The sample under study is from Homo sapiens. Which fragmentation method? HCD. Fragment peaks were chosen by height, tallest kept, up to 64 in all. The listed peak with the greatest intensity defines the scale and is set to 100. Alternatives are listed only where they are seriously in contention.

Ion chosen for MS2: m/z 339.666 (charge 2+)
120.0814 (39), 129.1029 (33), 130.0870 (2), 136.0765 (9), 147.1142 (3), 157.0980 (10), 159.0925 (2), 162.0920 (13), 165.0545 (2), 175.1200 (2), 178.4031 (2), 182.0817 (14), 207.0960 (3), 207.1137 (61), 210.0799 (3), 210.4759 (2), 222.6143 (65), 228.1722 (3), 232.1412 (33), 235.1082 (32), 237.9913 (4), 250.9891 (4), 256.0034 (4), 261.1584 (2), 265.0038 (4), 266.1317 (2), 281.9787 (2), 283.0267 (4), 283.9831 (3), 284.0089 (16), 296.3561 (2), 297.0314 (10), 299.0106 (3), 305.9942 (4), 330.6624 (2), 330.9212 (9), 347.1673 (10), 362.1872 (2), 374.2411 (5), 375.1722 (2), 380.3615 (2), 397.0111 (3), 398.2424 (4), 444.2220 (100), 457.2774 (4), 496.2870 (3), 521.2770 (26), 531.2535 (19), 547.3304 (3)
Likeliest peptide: FSPDGR
Match confidence: 95%
Chemical formula: C29H43N9O10
Explained intensity: 62%
Backbone bonds with an ion: 5 of 5
Neutral mass: 677.317 Da
Peak labels: F immonium = 120.0814, y1 = 175.1200, a2 = 207.1137, y4(2+) = 222.6143, y2 = 232.1412, b2 = 235.1082, y5(2+) = 266.1317, parent-18(2+) = 330.6624, y3 = 347.1673, y4 = 444.2220, y5 = 531.2535